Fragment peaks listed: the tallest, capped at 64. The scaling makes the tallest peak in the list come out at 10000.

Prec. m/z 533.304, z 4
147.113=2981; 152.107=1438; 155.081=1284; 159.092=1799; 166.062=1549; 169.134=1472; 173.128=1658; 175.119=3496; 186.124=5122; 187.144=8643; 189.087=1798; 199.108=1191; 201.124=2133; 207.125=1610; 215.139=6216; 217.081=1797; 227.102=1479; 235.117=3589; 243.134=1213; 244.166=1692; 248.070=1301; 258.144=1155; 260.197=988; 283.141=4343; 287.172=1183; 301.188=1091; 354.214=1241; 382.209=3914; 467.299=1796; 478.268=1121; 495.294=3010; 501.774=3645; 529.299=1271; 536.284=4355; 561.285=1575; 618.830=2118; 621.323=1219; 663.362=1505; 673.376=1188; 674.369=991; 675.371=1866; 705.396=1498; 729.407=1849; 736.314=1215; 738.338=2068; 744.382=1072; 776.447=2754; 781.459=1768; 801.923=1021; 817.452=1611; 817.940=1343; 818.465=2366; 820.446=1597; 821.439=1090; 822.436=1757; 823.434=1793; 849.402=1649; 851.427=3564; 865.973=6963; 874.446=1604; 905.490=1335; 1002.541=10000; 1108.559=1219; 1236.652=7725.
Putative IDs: {"LTGKPGQVLPHPELC[Carbamidomethyl]TVRK": 0.99}
Modified residues: carbamidomethylation on C15
Molecular formula: C94H160N28O26S
Theoretical neutral mass: 2129.1779 Da
Intensity explained: 58%
Source protein: Protein-lysine N-trimethyltransferase SMYD5 (SMYD5, Q6GMV2)
Residues: 87-105
Observed mass: 2129.187 Da
Residues the ladder does not order: L1-T2, G3-K4, G6-V8, P10-H11, C15-R18
Identified fragments: y1 at 147.113, PG internal at 155.081, TV-CO internal at 173.128, GK internal at 186.124, a2 at 187.144, PE-CO internal at 199.108, TV internal at 201.124, b2 at 215.139, PE internal at 227.102, EL internal at 243.134, a3 at 244.166, PGQ internal at 283.141, TGK internal at 287.172, PGQV internal at 382.209, PGQVL internal at 495.294, y8^2+ at 501.774, y10^2+ at 618.830, y5 at 663.362, y11^2+ at 675.371, y6 at 776.447, b8 at 781.459, y14^2+ at 817.452, y15^2+ at 865.973, y7 at 905.490, y8 at 1002.541, y10 at 1236.652

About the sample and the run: Organism(s): Homo sapiens. Recorded for this sample: material: cell line; strain: OVCAR5. Proteins were proteolysed with trypsin. The fragmentation method was HCD.